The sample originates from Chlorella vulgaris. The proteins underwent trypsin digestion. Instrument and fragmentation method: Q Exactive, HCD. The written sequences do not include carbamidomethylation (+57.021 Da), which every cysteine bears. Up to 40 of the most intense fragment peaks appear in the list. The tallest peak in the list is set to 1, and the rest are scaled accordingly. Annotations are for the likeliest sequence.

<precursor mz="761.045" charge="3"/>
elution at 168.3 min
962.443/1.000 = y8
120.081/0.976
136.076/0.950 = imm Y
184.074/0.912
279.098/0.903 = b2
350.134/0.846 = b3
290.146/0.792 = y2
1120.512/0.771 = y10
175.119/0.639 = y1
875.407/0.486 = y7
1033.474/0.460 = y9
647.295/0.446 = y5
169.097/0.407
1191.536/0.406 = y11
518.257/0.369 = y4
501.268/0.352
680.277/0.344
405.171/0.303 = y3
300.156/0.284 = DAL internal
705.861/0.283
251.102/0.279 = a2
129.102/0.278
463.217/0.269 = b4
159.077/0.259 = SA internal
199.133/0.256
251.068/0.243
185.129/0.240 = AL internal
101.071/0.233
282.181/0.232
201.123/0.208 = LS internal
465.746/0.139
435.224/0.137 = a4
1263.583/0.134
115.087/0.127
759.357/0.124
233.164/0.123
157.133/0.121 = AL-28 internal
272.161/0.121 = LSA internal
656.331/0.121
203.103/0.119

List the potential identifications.
YDALLSALTAAASASDLELDDR
P(correct): 99%